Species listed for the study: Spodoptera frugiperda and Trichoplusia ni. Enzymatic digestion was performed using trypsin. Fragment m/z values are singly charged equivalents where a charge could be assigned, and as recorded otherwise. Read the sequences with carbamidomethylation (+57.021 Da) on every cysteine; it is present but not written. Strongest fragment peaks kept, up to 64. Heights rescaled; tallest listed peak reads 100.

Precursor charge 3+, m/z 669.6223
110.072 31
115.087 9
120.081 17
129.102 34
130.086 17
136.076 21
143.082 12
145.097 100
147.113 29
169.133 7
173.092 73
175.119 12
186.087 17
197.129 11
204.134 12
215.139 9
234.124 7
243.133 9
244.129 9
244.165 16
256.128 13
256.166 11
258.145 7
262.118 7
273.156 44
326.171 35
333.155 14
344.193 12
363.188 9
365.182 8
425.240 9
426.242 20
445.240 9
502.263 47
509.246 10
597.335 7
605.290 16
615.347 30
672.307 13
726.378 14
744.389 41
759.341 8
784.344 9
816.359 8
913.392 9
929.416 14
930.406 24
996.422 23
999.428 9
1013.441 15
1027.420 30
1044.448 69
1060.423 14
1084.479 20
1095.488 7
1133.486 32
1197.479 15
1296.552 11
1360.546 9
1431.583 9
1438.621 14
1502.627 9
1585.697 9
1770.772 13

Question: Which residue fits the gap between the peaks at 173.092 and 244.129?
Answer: The gap comes to 71.037. The residue that fits is alanine (A), residue mass 71.037.

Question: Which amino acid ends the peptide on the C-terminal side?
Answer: K, lysine.

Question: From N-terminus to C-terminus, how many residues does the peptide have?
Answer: A total of 18 residues.

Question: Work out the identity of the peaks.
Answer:
m/z 110.07: immonium H
m/z 120.08: immonium F
m/z 129.10: y1-H2O
m/z 130.09: y1-NH3
m/z 136.08: immonium Y
m/z 145.10: a2
m/z 147.11: y1
m/z 173.09: b2
m/z 244.13: b3
m/z 258.15: y2-H2O
m/z 333.16: int ANF
m/z 363.19: y3
m/z 784.34: y7
m/z 913.39: y8
m/z 929.42: b9-H2O
m/z 930.41: b9-NH3
m/z 996.42: y9-CH4SO
m/z 1060.42: y9
m/z 1133.49: y10-CH4SO
m/z 1197.48: y10
m/z 1296.55: y11-CH4SO
m/z 1360.55: y11
m/z 1431.58: y12
m/z 1438.62: y13-CH4SO
m/z 1502.63: y13
m/z 1585.70: y14-CH4SO
m/z 1770.77: y16-CH4SO

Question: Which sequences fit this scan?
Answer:
1) TAANFAAYHM[Oxidation]ESGYNSEK | confident

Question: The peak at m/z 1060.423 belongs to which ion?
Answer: m/z 1060.423 represents y9, namely the last 9 residues (MESGYNSEK), charge 1+.

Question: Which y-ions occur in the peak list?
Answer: y1, y3, y7, y8, y9, y10, y11, y12 and y13.